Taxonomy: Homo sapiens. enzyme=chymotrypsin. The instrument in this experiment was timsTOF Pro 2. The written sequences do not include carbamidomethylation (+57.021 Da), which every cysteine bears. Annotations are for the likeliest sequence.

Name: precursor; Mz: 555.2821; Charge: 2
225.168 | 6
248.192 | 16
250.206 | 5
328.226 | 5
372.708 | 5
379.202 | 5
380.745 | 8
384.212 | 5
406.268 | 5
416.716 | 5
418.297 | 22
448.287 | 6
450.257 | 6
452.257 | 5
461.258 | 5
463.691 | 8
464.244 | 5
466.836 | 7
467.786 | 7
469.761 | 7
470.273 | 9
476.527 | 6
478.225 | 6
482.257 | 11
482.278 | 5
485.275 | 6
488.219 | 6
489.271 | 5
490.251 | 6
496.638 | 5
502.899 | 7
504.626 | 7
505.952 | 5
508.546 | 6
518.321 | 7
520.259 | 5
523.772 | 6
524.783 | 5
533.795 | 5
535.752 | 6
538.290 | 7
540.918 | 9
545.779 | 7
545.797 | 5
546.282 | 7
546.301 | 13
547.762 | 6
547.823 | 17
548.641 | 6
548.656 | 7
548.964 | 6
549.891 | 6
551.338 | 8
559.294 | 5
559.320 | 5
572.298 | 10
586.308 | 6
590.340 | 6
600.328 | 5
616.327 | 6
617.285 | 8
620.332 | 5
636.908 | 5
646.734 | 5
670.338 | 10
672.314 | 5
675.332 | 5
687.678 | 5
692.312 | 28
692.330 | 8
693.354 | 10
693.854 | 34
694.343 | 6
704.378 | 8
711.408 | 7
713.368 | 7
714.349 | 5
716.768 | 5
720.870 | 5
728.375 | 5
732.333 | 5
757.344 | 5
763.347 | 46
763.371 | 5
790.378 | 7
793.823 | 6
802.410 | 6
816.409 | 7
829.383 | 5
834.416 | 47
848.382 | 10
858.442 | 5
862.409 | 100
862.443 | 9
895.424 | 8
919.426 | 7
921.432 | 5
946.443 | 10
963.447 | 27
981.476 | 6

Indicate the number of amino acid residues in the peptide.
Residues: 10.

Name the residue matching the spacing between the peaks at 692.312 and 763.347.
The distance between the peaks is 71.035, which fits the residue mass of alanine (A), 71.037.

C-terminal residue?
K = lysine.

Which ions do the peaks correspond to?
  520.259 b4
  692.312 b6 +GD
  763.347 b7 +A
  862.409 b8 +V
  963.447 b9 +T
  572.298 y6-H2O
  858.442 y8-NH3
  946.443 b9-NH3
  834.416 a8
  546.282 prec-H2O++

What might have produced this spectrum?
FSERGDAVTK, probability 99%

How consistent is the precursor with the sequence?
The m/z should be 555.2829 in theory, so the error is -1.5 ppm.

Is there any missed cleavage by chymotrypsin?
1, located after F1.